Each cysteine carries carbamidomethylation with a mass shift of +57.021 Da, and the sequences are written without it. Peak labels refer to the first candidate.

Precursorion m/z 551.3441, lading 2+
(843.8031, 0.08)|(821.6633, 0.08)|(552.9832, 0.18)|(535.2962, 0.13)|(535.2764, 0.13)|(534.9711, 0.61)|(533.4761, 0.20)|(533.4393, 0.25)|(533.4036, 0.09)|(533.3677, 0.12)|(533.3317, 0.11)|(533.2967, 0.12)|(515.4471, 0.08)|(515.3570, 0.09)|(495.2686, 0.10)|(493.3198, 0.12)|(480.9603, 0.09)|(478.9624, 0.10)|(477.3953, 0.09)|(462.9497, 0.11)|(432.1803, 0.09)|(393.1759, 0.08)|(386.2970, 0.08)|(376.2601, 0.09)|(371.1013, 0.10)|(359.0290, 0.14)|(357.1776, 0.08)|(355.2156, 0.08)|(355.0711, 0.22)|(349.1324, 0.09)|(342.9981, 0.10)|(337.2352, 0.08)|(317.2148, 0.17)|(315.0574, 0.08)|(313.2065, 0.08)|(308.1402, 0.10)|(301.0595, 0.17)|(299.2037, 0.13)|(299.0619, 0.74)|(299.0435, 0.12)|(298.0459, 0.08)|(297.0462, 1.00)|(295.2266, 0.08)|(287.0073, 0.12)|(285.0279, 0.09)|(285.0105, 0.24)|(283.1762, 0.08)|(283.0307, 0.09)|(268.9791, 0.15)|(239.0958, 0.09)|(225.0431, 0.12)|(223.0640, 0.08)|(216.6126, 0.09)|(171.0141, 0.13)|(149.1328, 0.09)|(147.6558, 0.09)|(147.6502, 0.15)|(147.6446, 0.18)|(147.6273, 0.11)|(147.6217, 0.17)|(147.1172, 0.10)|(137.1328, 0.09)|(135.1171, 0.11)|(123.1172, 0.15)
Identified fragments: none
Likeliest peptide: unknown
Precursor neutral mass: 1100.674 Da

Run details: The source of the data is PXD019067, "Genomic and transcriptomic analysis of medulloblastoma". The sample was obtained from Mus musculus. Sample conditions: material: cerebellar neural progenitor cells (primary culture); extract: phosphopeptides. Protease: trypsin. Spectra from LTQ Orbitrap Elite.